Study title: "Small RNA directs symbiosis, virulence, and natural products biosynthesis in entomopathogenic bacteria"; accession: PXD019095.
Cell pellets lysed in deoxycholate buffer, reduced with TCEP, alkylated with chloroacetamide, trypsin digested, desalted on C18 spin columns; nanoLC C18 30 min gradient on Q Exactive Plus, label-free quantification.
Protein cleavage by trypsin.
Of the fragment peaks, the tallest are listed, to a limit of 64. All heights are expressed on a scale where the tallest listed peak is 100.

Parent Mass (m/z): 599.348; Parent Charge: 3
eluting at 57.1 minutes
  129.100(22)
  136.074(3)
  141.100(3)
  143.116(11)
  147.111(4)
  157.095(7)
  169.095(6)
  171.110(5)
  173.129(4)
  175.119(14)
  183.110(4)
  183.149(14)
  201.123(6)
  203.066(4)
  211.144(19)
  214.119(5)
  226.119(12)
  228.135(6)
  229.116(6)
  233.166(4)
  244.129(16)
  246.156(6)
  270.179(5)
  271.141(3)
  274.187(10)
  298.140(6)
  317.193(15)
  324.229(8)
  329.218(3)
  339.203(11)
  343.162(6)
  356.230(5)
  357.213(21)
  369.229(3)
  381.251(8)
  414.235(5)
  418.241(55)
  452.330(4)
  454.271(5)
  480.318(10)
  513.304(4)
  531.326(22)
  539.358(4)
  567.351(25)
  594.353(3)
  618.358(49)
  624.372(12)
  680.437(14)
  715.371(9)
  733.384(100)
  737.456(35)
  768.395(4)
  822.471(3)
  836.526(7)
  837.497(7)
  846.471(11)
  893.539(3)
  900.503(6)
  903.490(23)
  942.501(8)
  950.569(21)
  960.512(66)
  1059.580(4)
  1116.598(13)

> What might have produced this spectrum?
{"DKIPIIGVGGIDSLTAAR": "near certain"}

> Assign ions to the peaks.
{"129.100": "internal GV-28", "143.116": "internal IG-28", "157.095": "internal GV", "171.110": "internal IG", "173.129": "internal SL-28", "175.119": "y1", "183.110": "internal SL-18", "183.149": "internal IP-28", "201.123": "internal SL", "203.066": "internal DS", "211.144": "internal IP", "214.119": "internal GVG", "226.119": "b2-18", "228.135": "internal GGI", "229.116": "internal ID", "244.129": "b2", "246.156": "y2", "270.179": "internal IGV", "271.141": "internal GVGG", "317.193": "y3", "324.229": "internal IPI", "329.218": "a3", "339.203": "b3-18", "343.162": "internal GGID", "357.213": "b3", "369.229": "b7(2+)", "381.251": "internal PIIG", "418.241": "y4", "452.330": "internal KIPI", "454.271": "b4", "480.318": "internal PIIGV", "531.326": "y5", "539.358": "a5", "567.351": "b5", "618.358": "y6", "680.437": "b6", "715.371": "y7-18", "733.384": "y7", "737.456": "b7", "836.526": "b8", "846.471": "y8", "893.539": "b9", "903.490": "y9", "942.501": "y10-18", "950.569": "b10", "960.512": "y10", "1059.580": "y11", "1116.598": "y12"}

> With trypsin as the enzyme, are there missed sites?
Cleavage was missed after K2, for a total of 1.

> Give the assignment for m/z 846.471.
m/z 846.471 is identified as y8, representing the last 8 residues (IDSLTAAR), charge 1+.

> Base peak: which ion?
mz=733.384; ion=y7; description=the last 7 residues (DSLTAAR), charge 1+